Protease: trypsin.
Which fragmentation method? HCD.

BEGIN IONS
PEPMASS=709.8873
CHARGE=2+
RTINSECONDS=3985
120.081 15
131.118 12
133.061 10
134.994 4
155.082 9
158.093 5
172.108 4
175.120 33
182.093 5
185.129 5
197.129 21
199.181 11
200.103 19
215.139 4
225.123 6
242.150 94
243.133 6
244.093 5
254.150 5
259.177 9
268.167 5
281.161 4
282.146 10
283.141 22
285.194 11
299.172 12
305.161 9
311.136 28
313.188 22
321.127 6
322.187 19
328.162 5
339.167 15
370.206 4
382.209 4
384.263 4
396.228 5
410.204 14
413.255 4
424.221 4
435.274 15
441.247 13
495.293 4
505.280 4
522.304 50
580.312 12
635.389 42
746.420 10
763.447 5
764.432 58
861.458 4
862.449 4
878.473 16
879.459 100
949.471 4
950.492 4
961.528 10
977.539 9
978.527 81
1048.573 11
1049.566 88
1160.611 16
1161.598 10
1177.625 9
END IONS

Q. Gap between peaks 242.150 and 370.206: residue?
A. Measured gap 128.056 versus residue mass 128.059: a match to glutamine (Q).

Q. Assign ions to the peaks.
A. y1 +R 175.12; y2 +F 322.19; y3 +L 435.27; y4 +S 522.30; y5 +L 635.39; y6 +Q(deam) 764.43; y7 +D 879.46; y8 +V 978.53; y9 +A 1049.57; y10 +Q 1177.63; b3 +GAL 242.15; b4 +Q 370.21; b5 +A 441.25; y1-NH3 158.09; y2-NH3 305.16; y4-NH3 505.28; y6-H2O 746.42; y10-H2O^2+ 580.31; b5-NH3 424.22; a5 413.26; internal QA-CO 172.11; internal AL 185.13; internal QA 200.10; internal Q(deam)L-CO 215.14; internal Q(deam)L 243.13; internal QAV 299.17; internal ALQ 313.19; imm. F 120.08

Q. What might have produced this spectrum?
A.
#1 GALQAVDQ(deam)LSLFR, 99%

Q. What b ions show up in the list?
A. b3, b4 and b5.

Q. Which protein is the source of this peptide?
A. 2-hydroxyacyl-CoA lyase 2 (ILVBL, A1L0T0), residues 158 to 170.

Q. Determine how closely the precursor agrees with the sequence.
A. Calc. m/z 709.8855, error +2.5 ppm.

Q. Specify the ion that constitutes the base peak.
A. m/z: 879.459 | Ion: y7 | Description: the last 7 residues (DQLSLFR), charge 1+